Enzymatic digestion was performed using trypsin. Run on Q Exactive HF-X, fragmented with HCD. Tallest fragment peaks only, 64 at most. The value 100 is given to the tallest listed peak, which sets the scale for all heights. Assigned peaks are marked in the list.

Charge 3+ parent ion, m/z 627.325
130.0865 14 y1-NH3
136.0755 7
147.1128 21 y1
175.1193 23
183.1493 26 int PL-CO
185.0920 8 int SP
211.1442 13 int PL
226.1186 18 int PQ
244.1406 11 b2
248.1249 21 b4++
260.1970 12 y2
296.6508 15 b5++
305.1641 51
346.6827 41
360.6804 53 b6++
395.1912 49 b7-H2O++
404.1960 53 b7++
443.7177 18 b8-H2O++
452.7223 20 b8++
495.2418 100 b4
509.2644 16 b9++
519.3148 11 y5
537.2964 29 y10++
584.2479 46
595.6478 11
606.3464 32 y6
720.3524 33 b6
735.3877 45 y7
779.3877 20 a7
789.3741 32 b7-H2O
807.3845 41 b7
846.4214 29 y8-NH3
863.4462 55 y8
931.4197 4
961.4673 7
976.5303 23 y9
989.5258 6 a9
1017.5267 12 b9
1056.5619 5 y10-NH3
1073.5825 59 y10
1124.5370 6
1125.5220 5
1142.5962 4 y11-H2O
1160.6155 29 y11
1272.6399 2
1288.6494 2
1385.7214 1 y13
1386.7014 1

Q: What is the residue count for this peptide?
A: Residue count: 17.

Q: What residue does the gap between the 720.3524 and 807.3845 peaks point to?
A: The gap amounts to 87.0321; the matching residue is serine (S) at residue mass 87.0320.

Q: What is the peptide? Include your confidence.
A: SRHNPQSPLQESSATLK - 99%

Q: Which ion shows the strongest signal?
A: m/z 495.2418 is assigned as b4, that is, the first 4 residues (SRHN), charge 1+.